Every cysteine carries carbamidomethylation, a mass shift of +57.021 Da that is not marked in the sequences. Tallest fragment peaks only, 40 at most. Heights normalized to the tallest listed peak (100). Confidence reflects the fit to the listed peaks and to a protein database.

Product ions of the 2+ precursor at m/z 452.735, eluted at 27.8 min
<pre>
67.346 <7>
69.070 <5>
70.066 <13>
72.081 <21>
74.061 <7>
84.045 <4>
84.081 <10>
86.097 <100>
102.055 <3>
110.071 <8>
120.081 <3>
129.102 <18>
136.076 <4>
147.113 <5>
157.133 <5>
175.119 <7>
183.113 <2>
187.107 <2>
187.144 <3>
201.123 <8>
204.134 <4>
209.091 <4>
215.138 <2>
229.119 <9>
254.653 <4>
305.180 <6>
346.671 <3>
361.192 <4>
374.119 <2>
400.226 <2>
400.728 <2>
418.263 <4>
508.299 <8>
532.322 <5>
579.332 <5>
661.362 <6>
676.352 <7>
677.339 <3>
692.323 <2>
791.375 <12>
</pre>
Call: IDEELTGK (near certain)
PTMs: none; Calculated monoisotopic mass: 903.4549 Da; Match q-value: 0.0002; Protein's organism: Homo sapiens; Neutral mass: 903.455 Da; Stretches of unproven order: none
Annotation:
  147.113 y1
  204.134 y2
  305.180 y3
  418.263 y4
  676.352 y6
  791.375 y7
  229.119 b2
  129.102 y1-18
  187.107 y2-17
  201.123 a2
  187.144 int(LT-28)
  215.138 int(LT)
  374.119 int(DEE)
  74.061 immonium T
  84.045 immonium E-18
  84.081 immonium K-17
  86.097 immonium L/I
  102.055 immonium E

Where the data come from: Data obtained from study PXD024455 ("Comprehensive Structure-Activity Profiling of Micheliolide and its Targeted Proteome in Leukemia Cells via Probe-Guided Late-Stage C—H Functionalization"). Sample organism: Homo sapiens. The sample: strain: M9-ENL1; material: cell lysate; extract: neutravidin pull-down with biotinylated micheliolide probe. The protein sample was treated with trypsin for digestion. Tandem mass spectra were obtained on Q Exactive Plus by means of HCD fragmentation.